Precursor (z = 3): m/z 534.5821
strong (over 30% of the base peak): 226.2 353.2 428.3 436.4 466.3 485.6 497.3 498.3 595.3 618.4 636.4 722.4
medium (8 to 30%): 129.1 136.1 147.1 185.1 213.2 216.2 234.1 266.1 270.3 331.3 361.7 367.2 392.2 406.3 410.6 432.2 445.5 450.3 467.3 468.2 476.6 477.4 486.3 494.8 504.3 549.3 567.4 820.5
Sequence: GAHTTVSQPQPS[+79.9663]PSK (0.85); GAHTTVSQPQPSPS[+79.9663]K (0.15)
PTMs: phosphorylation on S12
Molecular formula: C64H105N20O26P
Calculated mass: 1600.7247 Da
Intensity explained: 42%
Backbone bonds with an ion: 11 of 14
Source protein: NCK-interacting protein with SH3 domain (Nckipsd, Q9ESJ4)
Location: 243-257
Taxon: Mus musculus
Explained peaks (top candidate):
129.1,b2
147.1,y1
216.2,y2-H2O
234.1,y2
266.1,b3
331.3,y3
361.7,y7-H3PO4 2+
367.2,b4
450.3,b5-H2O
468.2,b5
497.3,y5-H3PO4
498.3,y4
504.3,b10 2+
549.3,b6-H2O
567.4,b6
595.3,y5
618.4,y11 2+
820.5,y7

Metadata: The sample was taken from Mus musculus. Measurements were performed with Orbitrap Fusion Lumos as the instrument. MS2 resolution: low (0.5 m/z tolerance).